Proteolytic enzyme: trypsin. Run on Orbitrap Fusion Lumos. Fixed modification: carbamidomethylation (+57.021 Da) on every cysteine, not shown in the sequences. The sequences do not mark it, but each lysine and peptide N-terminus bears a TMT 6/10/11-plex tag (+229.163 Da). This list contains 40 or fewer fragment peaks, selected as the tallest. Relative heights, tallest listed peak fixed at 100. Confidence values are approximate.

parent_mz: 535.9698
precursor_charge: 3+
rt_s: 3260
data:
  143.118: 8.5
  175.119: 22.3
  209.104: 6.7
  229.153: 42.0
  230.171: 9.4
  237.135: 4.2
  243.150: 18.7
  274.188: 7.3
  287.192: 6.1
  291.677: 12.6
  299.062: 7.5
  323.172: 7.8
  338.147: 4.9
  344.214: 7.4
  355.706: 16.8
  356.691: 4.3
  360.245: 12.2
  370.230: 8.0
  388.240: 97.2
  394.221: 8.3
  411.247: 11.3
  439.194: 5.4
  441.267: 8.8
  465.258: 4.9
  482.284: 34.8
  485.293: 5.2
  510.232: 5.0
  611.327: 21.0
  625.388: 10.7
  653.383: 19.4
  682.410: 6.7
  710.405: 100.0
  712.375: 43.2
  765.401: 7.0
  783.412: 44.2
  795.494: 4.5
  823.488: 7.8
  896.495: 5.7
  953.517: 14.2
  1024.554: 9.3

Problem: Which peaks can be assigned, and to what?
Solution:
- 175.119: y1 +R
- 274.188: y2 +V
- 411.247: y3 +H
- 482.284: y4 +A
- 611.327: y5 +E
- 712.375: y6 +T
- 356.691: y6(2+)
- 783.412: y7 +A
- 896.495: y8 +L
- 953.517: y9 +G
- 1024.554: y10 +A
- 287.192: b1 +G
- 388.240: b2 +T
- 485.293: b3 +P
- 653.383: b5 +PA
- 710.405: b6 +G
- 823.488: b7 +L
- 394.221: y3-NH3
- 465.258: y4-NH3
- 765.401: y7-H2O
- 370.230: b2-H2O
- 360.245: a2
- 625.388: a5
- 682.410: a6
- 795.494: a7
- 209.104: internal-AH
- 237.135: internal-HV
- 323.172: internal-PPAG
- 338.147: internal-EAH
- 439.194: internal-TEAH
- 230.171: intact tag

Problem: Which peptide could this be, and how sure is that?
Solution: GTPPAGLATEAHVR, 0.99

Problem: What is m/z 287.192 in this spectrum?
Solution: The annotation at m/z 287.192 is b1, which stands for the first residue (G), charge 1+.

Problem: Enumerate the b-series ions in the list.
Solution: b1, b2, b3, b5, b6 and b7.

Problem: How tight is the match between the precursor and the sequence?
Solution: Taking 535.9685 as the calculated m/z, the error equals +2.4 ppm.

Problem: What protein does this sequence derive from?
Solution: Endonuclease domain-containing 1 protein (Endod1, Q8C522), residues 41 to 54.